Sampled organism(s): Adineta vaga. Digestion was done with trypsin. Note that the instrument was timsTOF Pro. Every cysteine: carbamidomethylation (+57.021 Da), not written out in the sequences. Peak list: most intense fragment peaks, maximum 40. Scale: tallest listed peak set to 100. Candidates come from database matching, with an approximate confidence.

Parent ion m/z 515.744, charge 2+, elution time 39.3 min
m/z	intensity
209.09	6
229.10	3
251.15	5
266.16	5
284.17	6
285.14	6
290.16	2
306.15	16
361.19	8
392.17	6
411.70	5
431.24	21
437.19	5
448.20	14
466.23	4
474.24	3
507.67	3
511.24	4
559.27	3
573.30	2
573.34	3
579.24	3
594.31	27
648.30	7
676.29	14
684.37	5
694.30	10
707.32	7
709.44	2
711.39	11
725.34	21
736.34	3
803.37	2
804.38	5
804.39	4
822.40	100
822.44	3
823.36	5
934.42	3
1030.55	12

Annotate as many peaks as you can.
284.17 = y(2) +HK | 431.24 = y(3) +F | 594.31 = y(4) +Y | 725.34 = y(5) +M | 822.40 = y(6) +P | 411.70 = y(6)²⁺ | 209.09 = b(2) +(pyro)-QP | 306.15 = b(3) +P | 437.19 = b(4) +M | 266.16 = y(2)-H2O | 285.14 = internal FH | 392.17 = internal PMY | 448.20 = internal YFH | 579.24 = internal MYFH | 676.29 = internal PMYFH

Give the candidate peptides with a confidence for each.
(pyro)-QPPMYFHK
Probability correct: 0.99